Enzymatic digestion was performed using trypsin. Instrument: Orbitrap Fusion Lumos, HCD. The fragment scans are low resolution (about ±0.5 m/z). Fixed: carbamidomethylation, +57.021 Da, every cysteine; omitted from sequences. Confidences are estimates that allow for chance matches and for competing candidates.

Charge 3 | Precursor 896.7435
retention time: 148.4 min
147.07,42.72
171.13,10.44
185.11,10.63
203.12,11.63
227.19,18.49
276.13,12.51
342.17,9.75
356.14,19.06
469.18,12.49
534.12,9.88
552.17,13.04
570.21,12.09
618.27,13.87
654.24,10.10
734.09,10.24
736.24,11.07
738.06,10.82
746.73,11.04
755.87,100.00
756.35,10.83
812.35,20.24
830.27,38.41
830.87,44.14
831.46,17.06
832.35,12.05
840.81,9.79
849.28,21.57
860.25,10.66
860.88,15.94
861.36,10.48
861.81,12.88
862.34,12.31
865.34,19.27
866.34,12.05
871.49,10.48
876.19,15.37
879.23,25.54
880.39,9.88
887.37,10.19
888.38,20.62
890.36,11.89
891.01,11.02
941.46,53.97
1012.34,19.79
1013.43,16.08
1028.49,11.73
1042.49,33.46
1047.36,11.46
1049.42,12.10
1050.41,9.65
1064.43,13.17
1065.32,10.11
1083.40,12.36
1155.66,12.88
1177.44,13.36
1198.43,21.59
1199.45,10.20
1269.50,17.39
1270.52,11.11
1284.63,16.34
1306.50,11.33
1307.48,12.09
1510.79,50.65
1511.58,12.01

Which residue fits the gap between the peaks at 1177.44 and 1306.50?
The residue mass of glutamate (E) is 129.04, which matches the gap of 129.06.

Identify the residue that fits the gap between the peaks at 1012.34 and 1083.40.
Here the gap is 71.06, a match for alanine (A) with its residue mass of 71.04.

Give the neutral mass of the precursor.
2687.209 Da, the result of (m/z minus 1.00728) times 3.

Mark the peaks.
y1+ 147.07; y6+ 865.34; y7+ 1012.34; y8+ 1083.40; y9+ 1198.43; y10+ 1269.50; y12++ 755.87; b2+ 276.13; b7+ 849.28; b9+ 1064.43; b10+ 1177.44; b11+ 1306.50; b11++ 654.24; y14-H2O++ 860.88; b9-NH3+ 1047.36; y5+ or b6+ 736.24; b15-H2O++ or b15-NH3++ 830.27; p-H2O+++ 891.01; y6+ M+1 866.34; y7+ M+1 1013.43; b9+ M+1 1065.32; y9+ M+1 1199.45; y10+ M+1 1270.52

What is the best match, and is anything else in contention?
FQDSEEITNIELADAFEQM(ox)WQK [high, 99%]

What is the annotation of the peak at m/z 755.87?
m/z 755.87 is assigned as y12++, that is, the last 12 residues (ELADAFEQMWQK), charge 2+.

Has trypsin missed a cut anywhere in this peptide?
No.

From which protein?
GPI-anchor transamidase (Pigk, Q9CXY9), residues 172 to 193.

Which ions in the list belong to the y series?
y1, y6, y7, y8, y9, y10 and y12.